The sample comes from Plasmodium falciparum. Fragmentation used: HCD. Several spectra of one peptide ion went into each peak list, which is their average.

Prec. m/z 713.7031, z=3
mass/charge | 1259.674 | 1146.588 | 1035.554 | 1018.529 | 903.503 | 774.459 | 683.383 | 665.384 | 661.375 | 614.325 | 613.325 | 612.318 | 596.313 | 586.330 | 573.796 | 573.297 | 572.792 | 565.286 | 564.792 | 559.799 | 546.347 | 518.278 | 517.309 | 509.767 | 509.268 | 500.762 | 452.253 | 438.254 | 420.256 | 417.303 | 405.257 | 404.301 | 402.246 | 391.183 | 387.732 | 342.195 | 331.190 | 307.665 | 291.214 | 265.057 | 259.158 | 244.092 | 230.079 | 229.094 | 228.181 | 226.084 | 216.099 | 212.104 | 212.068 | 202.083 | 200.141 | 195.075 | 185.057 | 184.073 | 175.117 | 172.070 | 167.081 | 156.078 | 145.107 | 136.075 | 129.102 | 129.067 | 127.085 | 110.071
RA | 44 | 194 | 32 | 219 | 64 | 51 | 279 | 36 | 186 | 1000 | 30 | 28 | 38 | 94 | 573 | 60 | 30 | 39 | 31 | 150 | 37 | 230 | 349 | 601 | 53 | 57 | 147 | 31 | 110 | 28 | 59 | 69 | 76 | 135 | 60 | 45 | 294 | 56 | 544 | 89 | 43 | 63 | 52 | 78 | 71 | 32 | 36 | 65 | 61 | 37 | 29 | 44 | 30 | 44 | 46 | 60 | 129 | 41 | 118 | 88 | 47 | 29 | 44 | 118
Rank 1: [+144.1021]-K[+144.1021]EDLEDQIVPS[+79.9663]PEK[+144.1021], 99%
Modifications: an iTRAQ 4-plex tag on the N-terminus, an iTRAQ 4-plex tag on K1, phosphorylation on S11 and an iTRAQ 4-plex tag on K14; Monoisotopic mass: 2138.0874 Da; Explained intensity: 60%; Bond coverage: 12 of 13; Stretches of unproven order: P10-S11
Ions assigned: 145.107 = cleaved tag; 216.099 = int. DQ-CO; 244.092 = int. DQ; 259.158 = y3(2+); 265.057 = int. PS[+79.9663]; 291.214 = y1; 331.190 = b3(2+); 342.195 = y5-H3PO4(2+); 387.732 = b4(2+); 391.183 = y5(2+); 402.246 = y2-H2O; 417.303 = b1; 420.256 = y2; 452.253 = b5(2+); 500.762 = b6-H2O(2+); 509.767 = b6(2+); 517.309 = y3; 546.347 = b2; 564.792 = b7-H2O(2+); 565.286 = b7-NH3(2+); 573.796 = b7(2+); 586.330 = y4-H3PO4; 661.375 = b3; 683.383 = y5-H3PO4; 774.459 = b4; 903.503 = b5; 1018.529 = b6; 1146.588 = b7; 1259.674 = b8